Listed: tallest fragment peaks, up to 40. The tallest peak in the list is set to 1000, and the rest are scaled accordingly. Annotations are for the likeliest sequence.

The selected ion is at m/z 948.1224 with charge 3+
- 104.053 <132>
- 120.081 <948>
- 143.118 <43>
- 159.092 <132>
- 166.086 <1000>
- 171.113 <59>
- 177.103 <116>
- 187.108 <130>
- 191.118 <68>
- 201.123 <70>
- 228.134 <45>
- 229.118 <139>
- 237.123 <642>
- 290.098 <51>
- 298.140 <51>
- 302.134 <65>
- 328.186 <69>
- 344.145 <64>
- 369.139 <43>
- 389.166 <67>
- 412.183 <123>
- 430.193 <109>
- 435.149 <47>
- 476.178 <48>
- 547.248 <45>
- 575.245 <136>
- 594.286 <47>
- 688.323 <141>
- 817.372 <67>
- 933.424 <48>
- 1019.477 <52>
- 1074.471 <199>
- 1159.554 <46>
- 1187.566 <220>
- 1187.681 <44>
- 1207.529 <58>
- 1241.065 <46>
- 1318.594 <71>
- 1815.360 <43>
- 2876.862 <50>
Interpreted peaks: 166.086 [y1 +F], 237.123 [y2 +A], 187.108 [b2 +VS], 389.166 [b4 +SD], 575.245 [b5 +W], 688.323 [b6 +L], 817.372 [b7 +E], 1074.471 [b9 +EQ], 1187.566 [b10 +I], 1318.594 [b11 +M], 547.248 [a5], 1159.554 [a10], 143.118 [internal VA-CO], 171.113 [internal VA], 201.123 [internal DL-CO], 228.134 [internal VQ], 229.118 [internal DL], 290.098 [internal SSD], 302.134 [internal SVD], 328.186 [internal DLV], 344.145 [internal DDL], 430.193 [internal QSVD], 435.149 [internal GFDD], 476.178 [internal SSDW], 104.053 [immonium M], 120.081 [immonium F], 159.092 [immonium W]
Candidate: VSSDWLEEQIMGFDDLVQSVDIVAF (fairly high)
Molecular formula: C128H192N28O43S | Theoretical neutral mass: 2841.3419 Da | Mass error: +1.2 ppm | Matched intensity: 86% | Bond coverage: 10 of 24 | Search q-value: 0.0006 | Cleavage: one end was not made by the enzyme | Stretches of unproven order: V1-S2, S3-D4, E8-Q9, G12-V23

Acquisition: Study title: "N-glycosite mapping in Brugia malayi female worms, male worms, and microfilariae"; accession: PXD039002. The sample comes from Brugia malayi. Recorded for this sample: material: whole worms; time: adult female; treatment: PNGase F deglycosylation in 18O water; extract: total tryptic peptides (no enrichment). Digestion protease: trypsin. Instrument and fragmentation method: Q Exactive, HCD.